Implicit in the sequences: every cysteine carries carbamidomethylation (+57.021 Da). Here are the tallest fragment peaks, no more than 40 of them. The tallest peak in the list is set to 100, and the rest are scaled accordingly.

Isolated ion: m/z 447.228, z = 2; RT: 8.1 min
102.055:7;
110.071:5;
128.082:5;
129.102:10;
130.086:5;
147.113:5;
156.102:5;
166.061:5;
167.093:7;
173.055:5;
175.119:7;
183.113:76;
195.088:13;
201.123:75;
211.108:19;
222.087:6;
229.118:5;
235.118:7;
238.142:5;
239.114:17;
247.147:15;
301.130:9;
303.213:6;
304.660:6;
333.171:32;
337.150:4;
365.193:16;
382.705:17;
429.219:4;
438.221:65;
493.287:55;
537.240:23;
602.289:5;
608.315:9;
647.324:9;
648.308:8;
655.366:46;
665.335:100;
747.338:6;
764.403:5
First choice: EVGDW(kyn)RK, 90%
Backbone bonds with an ion: 6 of 6; Order not shown by the fragments: none
Matched peaks:
- a(1), 102.06
- y(1)-H2O, 129.10
- y(1)-NH3, 130.09
- y(1), 147.11
- int GD, 173.06
- a(2), 201.12
- b(2)-H2O, 211.11
- b(2), 229.12
- y(2), 303.21
- y(4)²⁺, 304.66
- y(5)²⁺, 333.17
- y(6)²⁺, 382.71
- precursor-H2O²⁺, 438.22
- y(3), 493.29
- y(4), 608.32
- y(5)-H2O, 647.32
- y(5)-NH3, 648.31
- y(5), 665.34
- b(6), 747.34
- y(6), 764.40

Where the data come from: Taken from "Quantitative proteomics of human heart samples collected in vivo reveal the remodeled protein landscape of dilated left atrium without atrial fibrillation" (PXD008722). Biological source: Homo sapiens. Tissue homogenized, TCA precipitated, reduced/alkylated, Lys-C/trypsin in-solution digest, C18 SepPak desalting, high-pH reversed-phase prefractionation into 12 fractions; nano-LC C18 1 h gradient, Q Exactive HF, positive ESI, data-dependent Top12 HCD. Conditions of this sample: material: right atrium biopsy; clinical group: mitral valve regurgitation; fraction: 4. The protease here was trypsin. The peptide ions were fragmented by HCD.